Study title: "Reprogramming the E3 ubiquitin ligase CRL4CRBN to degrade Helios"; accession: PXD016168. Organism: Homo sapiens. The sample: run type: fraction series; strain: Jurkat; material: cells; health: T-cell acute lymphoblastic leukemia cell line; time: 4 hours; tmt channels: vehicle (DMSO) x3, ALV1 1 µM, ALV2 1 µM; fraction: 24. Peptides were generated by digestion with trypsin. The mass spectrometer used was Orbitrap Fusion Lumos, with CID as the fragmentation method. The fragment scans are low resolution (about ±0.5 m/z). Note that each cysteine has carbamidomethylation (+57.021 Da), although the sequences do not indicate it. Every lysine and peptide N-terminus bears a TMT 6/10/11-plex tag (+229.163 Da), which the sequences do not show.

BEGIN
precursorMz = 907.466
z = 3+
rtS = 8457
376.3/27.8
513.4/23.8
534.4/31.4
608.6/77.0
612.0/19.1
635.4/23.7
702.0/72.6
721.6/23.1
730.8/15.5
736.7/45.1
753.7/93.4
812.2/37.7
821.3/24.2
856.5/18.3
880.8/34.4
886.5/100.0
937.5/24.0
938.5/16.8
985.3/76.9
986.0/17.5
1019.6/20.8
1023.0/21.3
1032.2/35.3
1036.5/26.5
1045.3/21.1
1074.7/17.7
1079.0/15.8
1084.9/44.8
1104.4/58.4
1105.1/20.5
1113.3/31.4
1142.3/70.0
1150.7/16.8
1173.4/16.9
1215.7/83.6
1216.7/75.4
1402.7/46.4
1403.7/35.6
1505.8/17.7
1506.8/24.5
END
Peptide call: SGMDM(ox)GIVNAGNLPVYDDIHK
Confidence: possible
Other possibilities: SGM(ox)DMGIVNAGNLPVYDDIHK (possible)
Protein match: Methionine synthase (MTR, Q99707); Location: 605-625
Peaks accounted for (top candidate): y1 at 376.3, y2 at 513.4, y5 at 856.5, y6 at 1019.6, y8 at 1215.7, y8 2+ at 608.6, b7 at 937.5, b8 at 1036.5, b9 at 1150.7, b13 at 1505.8, b13 2+ at 753.7, b19 2+ at 1104.4, b20 2+ at 1173.4, b7 M+1 at 938.5, y8 M+1 at 1216.7